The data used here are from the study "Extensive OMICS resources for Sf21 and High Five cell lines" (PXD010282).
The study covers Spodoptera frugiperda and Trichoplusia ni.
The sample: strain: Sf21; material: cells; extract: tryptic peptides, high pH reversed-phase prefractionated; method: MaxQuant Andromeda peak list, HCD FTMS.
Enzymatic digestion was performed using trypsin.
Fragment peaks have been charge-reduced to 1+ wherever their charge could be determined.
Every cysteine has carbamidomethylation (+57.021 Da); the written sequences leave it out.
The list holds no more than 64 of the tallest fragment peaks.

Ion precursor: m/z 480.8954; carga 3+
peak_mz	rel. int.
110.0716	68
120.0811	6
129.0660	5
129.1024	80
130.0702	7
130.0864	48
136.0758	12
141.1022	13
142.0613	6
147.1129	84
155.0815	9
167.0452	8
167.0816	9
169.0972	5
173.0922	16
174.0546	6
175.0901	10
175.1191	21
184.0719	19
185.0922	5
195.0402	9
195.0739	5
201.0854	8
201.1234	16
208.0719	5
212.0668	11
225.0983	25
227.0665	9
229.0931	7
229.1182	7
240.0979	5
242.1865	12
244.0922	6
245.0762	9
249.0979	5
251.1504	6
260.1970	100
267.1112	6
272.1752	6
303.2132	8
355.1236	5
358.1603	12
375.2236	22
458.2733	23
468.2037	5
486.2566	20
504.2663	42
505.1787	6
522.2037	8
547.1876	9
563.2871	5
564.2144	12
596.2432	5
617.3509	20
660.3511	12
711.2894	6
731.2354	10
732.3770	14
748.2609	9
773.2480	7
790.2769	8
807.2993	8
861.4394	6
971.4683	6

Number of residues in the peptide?
12 amino acid residues.

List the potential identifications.
NNSHQQDIEDLK
Confidence: very strong

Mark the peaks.
y1 +K at 147.1129, y2 +L at 260.1970, y3 +D at 375.2236, y4 +E at 504.2663, y5 +I at 617.3509, y6 +D at 732.3770, b2 +NN at 229.0931, y1-18 at 129.1024, y1-17 at 130.0864, y2-18 at 242.1865, y4-18 at 486.2566, y8-17 at 971.4683, b2-17 at 212.0668, b5-17 at 564.2144, b7-17 at 807.2993, internal DI-28 at 201.1234, internal SH at 225.0983, internal ED-18 at 227.0665, internal DI at 229.1182, internal QD at 244.0922, internal ED at 245.0762, internal DIE at 358.1603, imm H at 110.0716

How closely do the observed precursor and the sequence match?
Calc. m/z 480.8953, error +0.2 ppm.

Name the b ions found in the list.
b2.

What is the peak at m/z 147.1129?
m/z 147.1129, ion y1, the last residue (K), charge 1+.